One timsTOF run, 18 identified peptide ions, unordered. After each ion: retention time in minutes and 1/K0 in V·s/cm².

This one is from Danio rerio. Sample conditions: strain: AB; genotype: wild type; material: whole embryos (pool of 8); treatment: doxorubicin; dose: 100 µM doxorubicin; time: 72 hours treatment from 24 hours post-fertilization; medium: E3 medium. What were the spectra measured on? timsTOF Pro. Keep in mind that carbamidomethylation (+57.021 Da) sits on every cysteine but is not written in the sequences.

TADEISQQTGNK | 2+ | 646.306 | 19.6 min | 0.871
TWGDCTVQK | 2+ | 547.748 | 24.5 min | 0.832
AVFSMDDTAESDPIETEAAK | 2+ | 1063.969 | 64.5 min | 1.147
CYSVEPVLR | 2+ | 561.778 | 66.9 min | 0.884
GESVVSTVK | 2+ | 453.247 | 23.2 min | 0.772
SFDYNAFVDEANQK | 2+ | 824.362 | 66.7 min | 1.015
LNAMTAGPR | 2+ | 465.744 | 24.6 min | 0.770
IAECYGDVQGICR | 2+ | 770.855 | 57.4 min | 0.982
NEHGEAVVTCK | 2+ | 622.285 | 18.6 min | 0.884
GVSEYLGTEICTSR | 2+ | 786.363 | 62.6 min | 1.003
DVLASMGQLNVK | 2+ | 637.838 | 66.9 min | 0.931
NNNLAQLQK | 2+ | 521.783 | 24.7 min | 0.820
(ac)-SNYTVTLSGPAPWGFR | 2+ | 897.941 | 66.2 min | 1.121
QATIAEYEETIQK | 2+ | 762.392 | 59.0 min | 0.989
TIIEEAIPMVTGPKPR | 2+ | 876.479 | 68.0 min | 1.160
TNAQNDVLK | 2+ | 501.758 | 21.7 min | 0.809
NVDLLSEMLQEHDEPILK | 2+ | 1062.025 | 68.6 min | 1.219
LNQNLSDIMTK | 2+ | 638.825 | 64.5 min | 0.915